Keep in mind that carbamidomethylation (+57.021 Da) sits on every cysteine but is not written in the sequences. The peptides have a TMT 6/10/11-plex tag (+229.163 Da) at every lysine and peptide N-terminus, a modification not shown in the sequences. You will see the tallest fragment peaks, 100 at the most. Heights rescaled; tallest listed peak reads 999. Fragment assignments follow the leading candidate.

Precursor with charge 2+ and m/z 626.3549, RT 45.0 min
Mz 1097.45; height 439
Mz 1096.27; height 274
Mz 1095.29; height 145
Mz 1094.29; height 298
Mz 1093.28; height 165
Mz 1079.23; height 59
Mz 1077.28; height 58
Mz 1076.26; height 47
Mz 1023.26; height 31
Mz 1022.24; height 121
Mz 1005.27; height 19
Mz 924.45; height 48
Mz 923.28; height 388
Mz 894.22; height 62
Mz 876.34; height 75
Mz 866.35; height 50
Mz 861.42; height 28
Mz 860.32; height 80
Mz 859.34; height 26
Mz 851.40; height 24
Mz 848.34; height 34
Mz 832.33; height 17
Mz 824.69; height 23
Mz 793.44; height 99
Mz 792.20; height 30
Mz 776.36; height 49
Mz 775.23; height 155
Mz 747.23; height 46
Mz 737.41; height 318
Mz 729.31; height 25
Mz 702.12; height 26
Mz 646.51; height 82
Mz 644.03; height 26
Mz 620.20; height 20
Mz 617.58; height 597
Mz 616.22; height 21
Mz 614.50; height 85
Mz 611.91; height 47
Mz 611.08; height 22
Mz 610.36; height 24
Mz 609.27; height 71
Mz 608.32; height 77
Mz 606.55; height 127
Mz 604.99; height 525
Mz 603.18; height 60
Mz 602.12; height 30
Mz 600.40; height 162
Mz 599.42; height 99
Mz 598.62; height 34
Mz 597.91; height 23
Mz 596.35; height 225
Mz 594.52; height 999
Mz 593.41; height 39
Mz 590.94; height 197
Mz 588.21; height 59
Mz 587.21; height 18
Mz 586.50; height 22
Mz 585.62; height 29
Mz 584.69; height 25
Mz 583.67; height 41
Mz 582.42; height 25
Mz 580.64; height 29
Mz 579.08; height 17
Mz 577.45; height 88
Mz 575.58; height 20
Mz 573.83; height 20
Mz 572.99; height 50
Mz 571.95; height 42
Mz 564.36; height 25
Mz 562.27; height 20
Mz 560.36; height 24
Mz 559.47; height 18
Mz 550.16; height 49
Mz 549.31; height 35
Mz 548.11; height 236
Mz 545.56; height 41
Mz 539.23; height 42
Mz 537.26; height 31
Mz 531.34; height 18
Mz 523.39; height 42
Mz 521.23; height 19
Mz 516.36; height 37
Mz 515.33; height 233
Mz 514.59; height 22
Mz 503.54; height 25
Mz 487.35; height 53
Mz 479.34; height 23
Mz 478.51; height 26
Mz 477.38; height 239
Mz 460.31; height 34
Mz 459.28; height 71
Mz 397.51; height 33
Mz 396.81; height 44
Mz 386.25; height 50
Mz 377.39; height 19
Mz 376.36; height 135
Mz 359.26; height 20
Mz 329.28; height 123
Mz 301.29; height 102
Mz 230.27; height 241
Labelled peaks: 376.36 y_1, 477.38 y_2, 606.55 y_3, 737.41 y_4, 329.28 b_1, 386.25 b_2, 515.33 b_3, 646.51 b_4, 359.26 y_1-NH3, 301.29 a_1, 487.35 a_3, 617.58 parent-H2O++, 377.39 y_1 M+1, 478.51 y_2 M+1, 516.36 b_3 M+1
Candidate sequences:
* VGEMETK (0.99)
Precursor error: +0.5 ppm
Matched intensity: 23%
Bond coverage: 6 of 6
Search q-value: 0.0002
From protein: KH domain-containing RNA-binding protein QKI (QKI, Q96PU8)
Protein positions: 2-8
Order not fixed by the main ion series: none

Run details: Organism: Homo sapiens. Peptides were generated by digestion with trypsin. Instrument and fragmentation method: Orbitrap Fusion, CID. Expect fragment mass errors of up to 0.5 m/z.